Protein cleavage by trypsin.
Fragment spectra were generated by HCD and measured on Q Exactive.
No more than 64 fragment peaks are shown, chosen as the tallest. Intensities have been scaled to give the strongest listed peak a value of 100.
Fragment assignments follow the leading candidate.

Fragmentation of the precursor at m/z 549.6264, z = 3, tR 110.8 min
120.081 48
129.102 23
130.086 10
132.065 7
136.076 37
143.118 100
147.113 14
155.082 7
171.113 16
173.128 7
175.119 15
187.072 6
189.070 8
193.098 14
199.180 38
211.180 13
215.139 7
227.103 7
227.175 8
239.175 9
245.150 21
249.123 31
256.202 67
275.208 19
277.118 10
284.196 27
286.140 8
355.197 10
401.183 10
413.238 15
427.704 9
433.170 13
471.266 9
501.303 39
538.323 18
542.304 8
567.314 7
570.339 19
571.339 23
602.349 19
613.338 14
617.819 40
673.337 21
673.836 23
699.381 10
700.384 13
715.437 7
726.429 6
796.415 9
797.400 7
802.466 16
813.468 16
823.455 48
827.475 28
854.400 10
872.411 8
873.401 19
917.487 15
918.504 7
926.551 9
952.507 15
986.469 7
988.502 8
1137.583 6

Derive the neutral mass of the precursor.
1645.857 Da, found by subtracting 1.00728 from the m/z and multiplying the difference by 3.

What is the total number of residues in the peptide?
The peptide has 14 residues.

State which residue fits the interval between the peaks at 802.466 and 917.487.
Observed difference: 115.021. Matching residue: aspartate (D). Residue mass: 115.027.

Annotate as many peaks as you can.
147.113  y1 +K
275.208  y2 +K
501.303  y4 +PE
602.349  y5 +T
715.437  y6 +L
802.466  y7 +S
917.487  y8 +D
1137.583  y10 +GY
617.819  y11^2+ +P
171.113  b1 +(cam)-L
284.196  b2 +I
413.238  b3 +E
567.314  b5 +PG
129.102  y1-H2O
130.086  y1-NH3
673.337  y12-H2O^2+
143.118  a1
256.202  a2
155.082  PG internal
215.139  LT internal
227.103  EP internal
355.197  PEK internal
433.170  PGYD internal
136.076  imm. Y
673.836  y12-H2O^2+ iso1

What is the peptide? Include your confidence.
(cam)-LIEPGYDSLTPEKK
P(correct): 0.90

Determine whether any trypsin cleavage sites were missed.
Yes, 1; the enzyme did not cut after K13.

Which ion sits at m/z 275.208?
Identity of m/z 275.208: y2 - the last 2 residues (KK), charge 1+.

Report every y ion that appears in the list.
y1, y2, y4, y5, y6, y7, y8, y10 and y11.